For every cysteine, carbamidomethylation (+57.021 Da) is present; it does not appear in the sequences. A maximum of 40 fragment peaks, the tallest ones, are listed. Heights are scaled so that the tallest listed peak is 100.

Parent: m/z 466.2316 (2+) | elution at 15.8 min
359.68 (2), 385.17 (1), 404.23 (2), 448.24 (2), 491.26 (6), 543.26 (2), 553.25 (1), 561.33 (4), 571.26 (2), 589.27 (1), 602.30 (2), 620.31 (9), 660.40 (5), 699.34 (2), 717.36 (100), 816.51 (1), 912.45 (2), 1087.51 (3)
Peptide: DVPESAWK (prob. 0.99)
Mods: none
Elemental formula: C42H62N10O14
Precursor error: +4.2 ppm
Matched intensity: 82%
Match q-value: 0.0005
Assignments:
385.17 int(PESA)
404.23 y3
491.26 y4
602.30 y5-18
620.31 y5
699.34 y6-18
717.36 y6

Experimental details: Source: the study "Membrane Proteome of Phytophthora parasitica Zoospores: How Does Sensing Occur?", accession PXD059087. The sample was obtained from Phytophthora nicotianae. The study asks which membrane proteins of Phytophthora parasitica zoospores could mediate environmental sensing, and whether they are polarized between flagella and cell body. Flagella and cell bodies were separated by vortexing, enriched for membrane proteins, gel-fractionated into bands and analysed by label-free LC-MS/MS in four biological replicates per fraction. Proteins were proteolysed with trypsin. Spectra were acquired on timsTOF Pro.